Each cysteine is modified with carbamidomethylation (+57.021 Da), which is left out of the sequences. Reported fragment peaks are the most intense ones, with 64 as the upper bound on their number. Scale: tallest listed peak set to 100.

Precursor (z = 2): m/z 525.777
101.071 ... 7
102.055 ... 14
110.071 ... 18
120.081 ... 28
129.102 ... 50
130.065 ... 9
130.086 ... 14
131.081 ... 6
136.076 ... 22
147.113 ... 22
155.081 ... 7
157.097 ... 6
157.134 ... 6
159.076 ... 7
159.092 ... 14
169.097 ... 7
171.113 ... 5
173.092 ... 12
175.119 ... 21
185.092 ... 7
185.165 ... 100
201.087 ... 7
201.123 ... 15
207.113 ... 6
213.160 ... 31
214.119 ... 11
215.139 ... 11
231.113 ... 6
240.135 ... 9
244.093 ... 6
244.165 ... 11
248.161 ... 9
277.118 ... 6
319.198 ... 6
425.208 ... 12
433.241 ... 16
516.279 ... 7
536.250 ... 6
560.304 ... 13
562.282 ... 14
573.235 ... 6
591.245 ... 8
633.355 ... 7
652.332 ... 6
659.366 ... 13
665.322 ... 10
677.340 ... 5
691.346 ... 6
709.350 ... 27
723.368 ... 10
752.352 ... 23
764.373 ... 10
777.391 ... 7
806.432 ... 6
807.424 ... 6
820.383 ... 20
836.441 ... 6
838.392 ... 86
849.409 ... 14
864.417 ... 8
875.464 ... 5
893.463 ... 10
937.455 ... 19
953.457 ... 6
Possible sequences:
  LVEFENATK (confidence 99%)
Modifications: none
Calculated mass: 1049.5393 Da
Intensity explained: 54%
Cleavages seen: 8 of 8
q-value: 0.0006
Peak assignments: imm(E) (102.055), imm(F) (120.081), y1-H2O (129.102), y1-NH3 (130.086), y1 (147.113), internal-AT-H2O (155.081), internal-AT (173.092), a2 (185.165), b2 (213.160), internal-EN (244.093), y2 (248.161), internal-EF (277.118), y3 (319.198), y4 (433.241), y5 (562.282), y6-H2O (691.346), y6 (709.350), y7-H2O (820.383), y7 (838.392), y8 (937.455)

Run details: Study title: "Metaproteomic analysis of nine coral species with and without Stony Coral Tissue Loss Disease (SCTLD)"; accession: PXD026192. Experimental condition: organism: Dichocoenia stokesii; material: coral nubbin (tissue with skeleton). The protease here was trypsin. Data were collected on Orbitrap Fusion Lumos.